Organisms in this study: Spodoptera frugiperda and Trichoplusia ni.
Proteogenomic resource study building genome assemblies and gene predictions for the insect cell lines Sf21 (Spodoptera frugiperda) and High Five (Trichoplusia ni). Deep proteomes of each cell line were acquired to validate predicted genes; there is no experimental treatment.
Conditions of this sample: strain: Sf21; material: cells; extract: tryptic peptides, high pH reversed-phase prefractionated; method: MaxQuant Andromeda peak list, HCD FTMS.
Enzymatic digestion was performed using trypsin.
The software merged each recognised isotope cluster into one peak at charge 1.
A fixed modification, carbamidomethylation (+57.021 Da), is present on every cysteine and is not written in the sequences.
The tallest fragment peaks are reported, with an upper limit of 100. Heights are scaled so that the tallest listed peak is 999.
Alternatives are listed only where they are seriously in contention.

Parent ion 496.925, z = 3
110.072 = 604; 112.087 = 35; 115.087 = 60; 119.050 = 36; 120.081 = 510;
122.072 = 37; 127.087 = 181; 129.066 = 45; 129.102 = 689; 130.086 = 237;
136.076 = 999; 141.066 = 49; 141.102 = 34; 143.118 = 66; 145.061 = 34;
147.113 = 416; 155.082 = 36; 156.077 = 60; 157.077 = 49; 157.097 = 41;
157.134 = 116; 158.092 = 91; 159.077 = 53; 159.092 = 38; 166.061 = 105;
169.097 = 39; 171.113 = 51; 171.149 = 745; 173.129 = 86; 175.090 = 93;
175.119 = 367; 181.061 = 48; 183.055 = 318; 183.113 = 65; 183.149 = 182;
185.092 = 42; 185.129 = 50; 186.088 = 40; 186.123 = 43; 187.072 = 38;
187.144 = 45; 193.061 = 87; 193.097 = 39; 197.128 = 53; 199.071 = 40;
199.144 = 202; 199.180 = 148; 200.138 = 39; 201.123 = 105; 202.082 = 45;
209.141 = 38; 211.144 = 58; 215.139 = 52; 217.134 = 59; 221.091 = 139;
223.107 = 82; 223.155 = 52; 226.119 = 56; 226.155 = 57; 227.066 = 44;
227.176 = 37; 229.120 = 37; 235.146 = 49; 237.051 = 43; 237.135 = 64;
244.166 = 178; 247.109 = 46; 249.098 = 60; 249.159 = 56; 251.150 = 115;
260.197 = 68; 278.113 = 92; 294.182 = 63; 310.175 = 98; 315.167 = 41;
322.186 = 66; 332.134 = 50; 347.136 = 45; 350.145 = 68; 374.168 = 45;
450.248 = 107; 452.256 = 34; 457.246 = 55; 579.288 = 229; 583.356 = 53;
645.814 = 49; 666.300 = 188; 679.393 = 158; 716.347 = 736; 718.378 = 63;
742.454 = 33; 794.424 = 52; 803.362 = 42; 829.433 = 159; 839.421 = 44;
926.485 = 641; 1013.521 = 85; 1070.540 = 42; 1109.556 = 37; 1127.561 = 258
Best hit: VVYGGSPIHEQFR (confident, 99%)
Mods: none | Molecular formula: C68H101N19O19 | Calculated monoisotopic mass: 1487.7521 Da | Backbone bonds with an ion: 11 of 12 | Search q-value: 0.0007 | Observed mass: 1487.753 Da | Termini: one end was not made by the enzyme
Interpreted peaks: 110.072 Imm-H | 112.087 Imm-R-NH3 | 120.081 Imm-F | 136.076 Imm-Y | 145.061 internal GS | 157.097 internal SP-CO | 158.092 y1-NH3 | 171.149 a2 | 175.119 y1 | 183.149 internal PI-CO | 185.092 internal SP | 193.097 internal YG-CO | 199.144 b2 | 202.082 internal GGS | 211.144 internal PI | 221.091 internal YG | 223.155 internal IH-CO | 251.150 internal IH | 278.113 internal YGG | 322.186 y2 | 450.248 y3 | 579.288 y4 | 645.814 y11^2+ | 716.347 y5 | 829.433 y6 | 926.485 y7 | 1013.521 y8 | 1070.540 y9 | 1109.556 y10-H2O | 1127.561 y10